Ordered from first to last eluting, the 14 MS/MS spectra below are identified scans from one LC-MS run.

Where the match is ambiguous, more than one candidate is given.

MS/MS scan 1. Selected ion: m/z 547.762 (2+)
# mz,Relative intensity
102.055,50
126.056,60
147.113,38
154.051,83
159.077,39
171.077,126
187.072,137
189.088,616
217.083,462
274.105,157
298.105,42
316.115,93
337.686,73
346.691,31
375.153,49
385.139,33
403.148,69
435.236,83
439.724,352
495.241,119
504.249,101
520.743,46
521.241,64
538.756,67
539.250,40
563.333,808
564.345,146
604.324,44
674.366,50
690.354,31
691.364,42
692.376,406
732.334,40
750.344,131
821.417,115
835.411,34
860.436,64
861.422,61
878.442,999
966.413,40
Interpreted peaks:
102.055  E immonium
147.113  y1+
159.077  EG-CO internal
187.072  EG internal
189.088  a2+
217.083  b2+
274.105  b3+
298.105  EGE-H2O internal
316.115  EGE internal
337.686  y5-H2O++
346.691  y5++
375.153  a4+
385.139  b4-H2O+
403.148  b4+
439.724  y7++
495.241  y8-H2O++
504.249  y8++
538.756  prec-H2O++
539.250  prec-NH3++
563.333  y4+
674.366  y5-H2O+
692.376  y5+
821.417  y6+
860.436  y7-H2O+
861.422  y7-NH3+
878.442  y7+
Sequences that fit:
  SEGEEPYRK (0.99)
Chemical formula: C46H71N13O18; Matched intensity: 84%; Cleavages seen: 6 of 8; Specificity: one end was not made by the enzyme; Order taken from the database: P6-R8

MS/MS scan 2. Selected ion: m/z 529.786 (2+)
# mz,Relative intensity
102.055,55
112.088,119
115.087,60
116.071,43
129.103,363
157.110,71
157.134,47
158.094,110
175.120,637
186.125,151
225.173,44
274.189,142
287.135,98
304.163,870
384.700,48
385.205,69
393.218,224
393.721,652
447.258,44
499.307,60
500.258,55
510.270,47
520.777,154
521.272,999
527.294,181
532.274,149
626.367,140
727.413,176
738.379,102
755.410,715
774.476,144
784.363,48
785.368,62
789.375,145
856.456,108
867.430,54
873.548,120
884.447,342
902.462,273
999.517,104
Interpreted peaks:
102.055  E immonium
112.088  R-NH3 immonium
157.110  y1-H2O+
158.094  y1-NH3+
175.120  y1+
287.135  y2-NH3+
304.163  y2+
510.270  b4-NH3+
520.777  prec-H2O++
521.272  prec-NH3++
527.294  b4+
532.274  y4+
626.367  b5+
727.413  a6+
738.379  b6-NH3+
755.410  b6+
789.375  y6+
856.456  a7+
867.430  b7-NH3+
884.447  b7+
902.462  y7+
Sequences that fit:
  RLQEVEER (0.99)
Chemical formula: C43H75N15O16; Matched intensity: 69%; Cleavages seen: 6 of 7; Specificity: one end was not made by the enzyme; Order taken from the database: Q3-E4

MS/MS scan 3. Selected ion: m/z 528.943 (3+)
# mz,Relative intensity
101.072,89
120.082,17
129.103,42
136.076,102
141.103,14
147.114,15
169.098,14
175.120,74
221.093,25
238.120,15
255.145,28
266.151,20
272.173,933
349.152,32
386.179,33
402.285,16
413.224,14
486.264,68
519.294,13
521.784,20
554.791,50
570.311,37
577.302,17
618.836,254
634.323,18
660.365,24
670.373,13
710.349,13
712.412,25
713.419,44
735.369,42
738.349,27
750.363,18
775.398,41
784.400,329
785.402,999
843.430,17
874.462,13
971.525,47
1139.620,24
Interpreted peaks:
101.072  Q immonium
129.103  y1-H2O+
136.076  Y immonium
147.114  y1+
221.093  b2+
349.152  b3+
402.285  y3+
486.264  y8++
521.784  y9++
570.311  y10++
618.836  y11++
660.365  y5+
775.398  y6+
874.462  y7+
971.525  y8+
1139.620  y10+
Sequences that fit:
  YGQPPAPVDEEVRK (0.99)
Chemical formula: C70H109N19O23; Matched intensity: 23%; Cleavages seen: 10 of 13; Specificity: one end was not made by the enzyme; Order taken from the database: Y1-G2, V12-R13

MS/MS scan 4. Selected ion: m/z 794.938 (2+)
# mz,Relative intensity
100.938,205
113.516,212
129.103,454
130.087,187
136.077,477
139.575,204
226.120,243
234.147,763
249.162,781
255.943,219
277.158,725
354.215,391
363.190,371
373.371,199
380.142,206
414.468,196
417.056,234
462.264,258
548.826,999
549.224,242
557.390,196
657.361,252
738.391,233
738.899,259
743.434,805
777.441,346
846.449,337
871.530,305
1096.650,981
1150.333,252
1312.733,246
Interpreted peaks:
129.103  y1-H2O+
130.087  y1-NH3+
136.077  Y immonium
226.120  PQ internal
234.147  y2+
249.162  a2+
277.158  b2+
354.215  PQK internal
363.190  y3+
462.264  y4+
548.826  y10++
738.391  y13++
738.899  y13++ 13C
743.434  y7+
846.449  b7+
871.530  y8+
1096.650  y10+
1312.733  y12+
Sequences that fit:
  IYTDPQKPIAVESK (0.99)
Chemical formula: C72H117N17O23; Matched intensity: 75%; Cleavages seen: 8 of 13; Specificity: one end was not made by the enzyme; Order taken from the database: T3-D4, P5-Q6, P8-A10, S13-K14

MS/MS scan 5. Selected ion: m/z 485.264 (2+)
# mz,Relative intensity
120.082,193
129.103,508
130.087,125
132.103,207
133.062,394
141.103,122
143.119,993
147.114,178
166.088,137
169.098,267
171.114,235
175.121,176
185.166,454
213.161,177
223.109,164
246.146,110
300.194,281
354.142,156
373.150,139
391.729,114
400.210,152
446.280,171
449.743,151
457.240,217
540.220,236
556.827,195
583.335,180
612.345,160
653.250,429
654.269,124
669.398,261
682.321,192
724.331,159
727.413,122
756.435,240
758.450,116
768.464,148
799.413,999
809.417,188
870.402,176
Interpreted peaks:
129.103  y1-H2O+
130.087  y1-NH3+
143.119  a2+
147.114  y1+
171.114  b2+
354.142  SEH internal
400.210  y6++
446.280  y3+
449.743  y7++
540.220  SEHW internal
583.335  y4+
799.413  y6+
Sequences that fit:
  AVSEHWLK (0.98)
Chemical formula: C45H68N12O12; Matched intensity: 42%; Cleavages seen: 5 of 7; Specificity: one end was not made by the enzyme; Order taken from the database: S3-E4, W6-L7

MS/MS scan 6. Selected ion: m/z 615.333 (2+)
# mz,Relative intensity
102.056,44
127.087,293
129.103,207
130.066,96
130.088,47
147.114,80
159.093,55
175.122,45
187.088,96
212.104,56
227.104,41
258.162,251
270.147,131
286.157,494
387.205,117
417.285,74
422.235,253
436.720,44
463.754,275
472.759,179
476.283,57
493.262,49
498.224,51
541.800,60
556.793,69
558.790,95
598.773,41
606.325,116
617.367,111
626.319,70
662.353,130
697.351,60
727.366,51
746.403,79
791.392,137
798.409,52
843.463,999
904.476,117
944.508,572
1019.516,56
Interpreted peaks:
102.056  E immonium
129.103  y1-H2O+
130.088  y1-NH3+
147.114  y1+
159.093  W immonium
227.104  PE internal
258.162  a2+
286.157  b2+
387.205  b3+
417.285  y4+
422.235  y8++
463.754  y9-H2O++
472.759  y9++
498.224  PEAEA internal
556.793  y10-H2O++
606.325  prec-H2O++
617.367  y6+
626.319  PEAEAK internal
746.403  y7+
843.463  y8+
944.508  y9+
Sequences that fit:
  VWTPEAEAKAK (0.99)
Chemical formula: C56H88N14O17; Matched intensity: 72%; Cleavages seen: 6 of 10; Specificity: one end was not made by the enzyme; Order taken from the database: V1-W2, A6-E7, A8-A10

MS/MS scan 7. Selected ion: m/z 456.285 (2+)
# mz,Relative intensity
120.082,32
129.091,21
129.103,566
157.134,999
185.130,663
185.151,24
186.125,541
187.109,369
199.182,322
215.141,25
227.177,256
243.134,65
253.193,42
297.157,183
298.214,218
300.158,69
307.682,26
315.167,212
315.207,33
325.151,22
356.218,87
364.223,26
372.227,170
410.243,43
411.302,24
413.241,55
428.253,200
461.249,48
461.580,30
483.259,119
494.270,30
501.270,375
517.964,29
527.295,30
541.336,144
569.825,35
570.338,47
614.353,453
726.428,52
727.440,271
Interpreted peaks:
157.134  a2+
185.130  b2+
186.125  GK internal
187.109  y2+
199.182  II-CO internal
215.141  LE-CO internal
227.177  II internal
243.134  LE internal
297.157  EGK-H2O internal
298.214  b3+
300.158  LEG internal
307.682  y6++
315.167  EGK internal
315.207  y3+
356.218  ILE internal
364.223  y7++
372.227  y4+
411.302  b4+
413.241  ILEG internal
428.253  LEGK internal
483.259  y5-H2O+
501.270  y5+
614.353  y6+
727.440  y7+
Sequences that fit:
  AIILEGKPA (0.99)
Chemical formula: C42H74N10O12; Matched intensity: 83%; Cleavages seen: 6 of 8; Specificity: one end was not made by the enzyme; Order taken from the database: A1-I2, P8-A9

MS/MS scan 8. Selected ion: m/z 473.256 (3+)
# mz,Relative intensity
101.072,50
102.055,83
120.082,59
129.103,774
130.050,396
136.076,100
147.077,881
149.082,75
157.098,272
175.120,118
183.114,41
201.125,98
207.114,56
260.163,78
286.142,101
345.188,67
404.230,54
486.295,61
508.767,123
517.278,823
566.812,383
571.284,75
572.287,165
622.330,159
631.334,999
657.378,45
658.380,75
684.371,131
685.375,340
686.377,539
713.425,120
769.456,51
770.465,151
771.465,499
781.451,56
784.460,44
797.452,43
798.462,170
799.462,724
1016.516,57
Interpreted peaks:
102.055  E immonium
129.103  a2+
136.076  Y immonium
157.098  b2+
175.120  y1+
286.142  b3+
404.230  y6++
508.767  y8-NH3++
517.278  y8++
566.812  y9++
631.334  y10++
1016.516  y8-NH3+
Sequences that fit:
  GVEVPERAEYIR (0.90)
Chemical formula: C62H100N18O20; Matched intensity: 43%; Cleavages seen: 5 of 11; Specificity: one end was not made by the enzyme; Order taken from the database: G1-V2, P5-E6, R7-I11

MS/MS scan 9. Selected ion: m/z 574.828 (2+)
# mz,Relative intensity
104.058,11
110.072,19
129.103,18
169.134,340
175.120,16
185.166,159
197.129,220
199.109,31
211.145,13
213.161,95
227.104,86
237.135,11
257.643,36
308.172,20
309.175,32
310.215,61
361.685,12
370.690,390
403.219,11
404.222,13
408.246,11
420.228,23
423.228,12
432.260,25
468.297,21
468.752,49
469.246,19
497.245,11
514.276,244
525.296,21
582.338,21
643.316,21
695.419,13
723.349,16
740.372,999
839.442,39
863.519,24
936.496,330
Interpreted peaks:
129.103  a2+
175.120  y1+
432.260  y8++
468.297  y4+
525.296  y10++
582.338  y5+
695.419  y6+
863.519  y8+
Sequences that fit:
  VGEPAINPVPR (0.90)
Chemical formula: C51H85N15O15; Matched intensity: 5%; Cleavages seen: 6 of 10; Specificity: one end was not made by the enzyme; Order taken from the database: G2-E3, P4-A5, P8-P10

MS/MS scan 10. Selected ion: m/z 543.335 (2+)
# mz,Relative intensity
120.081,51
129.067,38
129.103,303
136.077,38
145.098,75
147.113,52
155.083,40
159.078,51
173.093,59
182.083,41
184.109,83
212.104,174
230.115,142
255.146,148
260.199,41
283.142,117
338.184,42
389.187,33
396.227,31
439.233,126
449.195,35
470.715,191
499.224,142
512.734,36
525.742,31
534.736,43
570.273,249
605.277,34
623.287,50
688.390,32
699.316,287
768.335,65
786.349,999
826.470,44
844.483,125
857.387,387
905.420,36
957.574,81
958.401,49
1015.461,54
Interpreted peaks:
129.103  y1-H2O+
147.113  y1+
260.199  y2+
688.390  y6+
826.470  b8+
844.483  y8+
957.574  y9+
Sequences that fit:
  KLGVEAVELK (0.90)
Chemical formula: C49H88N12O15; Matched intensity: 15%; Cleavages seen: 5 of 9; Specificity: one end was not made by the enzyme; Order taken from the database: G3-V4, E5-E8

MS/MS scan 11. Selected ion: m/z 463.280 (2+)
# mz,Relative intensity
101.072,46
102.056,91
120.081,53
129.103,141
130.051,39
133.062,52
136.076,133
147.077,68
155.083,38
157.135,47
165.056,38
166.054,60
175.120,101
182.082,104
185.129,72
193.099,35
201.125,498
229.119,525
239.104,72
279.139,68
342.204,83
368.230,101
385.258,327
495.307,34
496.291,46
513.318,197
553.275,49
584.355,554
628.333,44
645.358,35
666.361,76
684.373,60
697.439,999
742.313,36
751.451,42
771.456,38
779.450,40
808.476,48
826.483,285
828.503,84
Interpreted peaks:
101.072  Q immonium
102.056  E immonium
157.135  LA-CO internal
175.120  y1+
185.129  LA internal
201.125  a2+
229.119  b2+
342.204  b3+
368.230  y3-NH3+
385.258  y3+
495.307  y4-H2O+
496.291  y4-NH3+
513.318  y4+
584.355  y5+
697.439  y6+
808.476  y7-H2O+
826.483  y7+
Sequences that fit:
  VELAQPLR (0.99)
Chemical formula: C41H72N12O12; Matched intensity: 74%; Cleavages seen: 6 of 7; Specificity: one end was not made by the enzyme; Order taken from the database: P6-L7

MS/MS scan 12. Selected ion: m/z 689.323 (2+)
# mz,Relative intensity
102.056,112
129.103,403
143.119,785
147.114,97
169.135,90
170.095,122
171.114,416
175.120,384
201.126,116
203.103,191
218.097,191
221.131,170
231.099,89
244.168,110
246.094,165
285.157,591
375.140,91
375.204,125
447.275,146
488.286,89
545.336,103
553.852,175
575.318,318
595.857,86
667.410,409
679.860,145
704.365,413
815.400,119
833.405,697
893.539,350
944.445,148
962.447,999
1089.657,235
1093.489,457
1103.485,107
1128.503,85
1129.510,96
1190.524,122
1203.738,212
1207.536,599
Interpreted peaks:
102.056  E immonium
143.119  a2+
171.114  b2+
201.126  SL internal
218.097  NM-CO internal
246.094  NM internal
285.157  b3+
375.204  y3+
488.286  y4+
575.318  y5+
704.365  y6+
815.400  y7-H2O+
833.405  y7+
944.445  y8-H2O+
962.447  y8+
1093.489  y9+
1207.536  y10+
Sequences that fit:
  AVNMEEESLRAE (0.99)
Chemical formula: C55H92N16O23S; Matched intensity: 61%; Cleavages seen: 8 of 11; Specificity: one end was not made by the enzyme; Order taken from the database: A1-V2, R10-E12

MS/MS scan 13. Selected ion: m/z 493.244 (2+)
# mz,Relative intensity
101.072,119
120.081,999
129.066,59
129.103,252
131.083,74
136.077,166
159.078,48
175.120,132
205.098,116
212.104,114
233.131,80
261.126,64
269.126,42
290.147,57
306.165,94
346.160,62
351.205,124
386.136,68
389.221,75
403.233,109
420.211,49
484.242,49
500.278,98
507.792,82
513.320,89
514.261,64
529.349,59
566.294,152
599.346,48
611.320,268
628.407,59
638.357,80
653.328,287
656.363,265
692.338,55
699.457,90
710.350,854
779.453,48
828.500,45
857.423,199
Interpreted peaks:
101.072  a2+
120.081  F immonium
129.066  b2+
136.077  Y immonium
175.120  y1+
205.098  FG internal
290.147  y2+
403.233  y3+
420.211  y7-H2O++
484.242  prec-H2O++
566.294  y4+
653.328  y5+
692.338  y6-H2O+
710.350  y6+
857.423  y7+
Sequences that fit:
  GAFGSYIDR (0.99)
Chemical formula: C44H64N12O14; Matched intensity: 59%; Cleavages seen: 7 of 8; Specificity: one end was not made by the enzyme; Order taken from the database: G1-A2

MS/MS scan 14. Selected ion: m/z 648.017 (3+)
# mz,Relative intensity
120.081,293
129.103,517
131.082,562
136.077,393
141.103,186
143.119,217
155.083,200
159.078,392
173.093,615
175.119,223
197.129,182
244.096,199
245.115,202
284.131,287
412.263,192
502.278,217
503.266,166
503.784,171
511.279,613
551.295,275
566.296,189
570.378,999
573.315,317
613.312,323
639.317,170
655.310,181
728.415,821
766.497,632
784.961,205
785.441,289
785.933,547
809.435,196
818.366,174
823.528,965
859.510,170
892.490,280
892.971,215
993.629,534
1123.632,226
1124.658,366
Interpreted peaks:
129.103  y1-H2O+
131.082  a2+
136.077  Y immonium
155.083  GP internal
159.078  b2+
197.129  PV internal
412.263  y8++
570.378  y5+
655.310  b8+
728.415  y14++
766.497  y7+
785.933  y15++
818.366  b9+
823.528  y8+
892.490  y18++
993.629  y10+
1124.658  y11+
Sequences that fit:
  ASGGVDPAYMGIGPVPAVRK (0.90)
Chemical formula: C86H140N24O25S; Matched intensity: 57%; Cleavages seen: 9 of 19; Specificity: one end was not made by the enzyme; Order taken from the database: A1-S2, G3-V5, P7-A8, G11-I12, P14-V15, P16-K20

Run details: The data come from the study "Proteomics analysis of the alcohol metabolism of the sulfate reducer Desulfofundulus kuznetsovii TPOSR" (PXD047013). The sample is from Desulfofundulus sp. TPOSR. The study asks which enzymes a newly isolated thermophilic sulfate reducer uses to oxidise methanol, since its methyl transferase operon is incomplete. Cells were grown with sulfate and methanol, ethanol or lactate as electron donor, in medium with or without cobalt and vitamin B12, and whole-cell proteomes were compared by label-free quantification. Proteolysis was carried out with trypsin. Spectra were acquired by HCD fragmentation; the instrument was Orbitrap Exploris 480.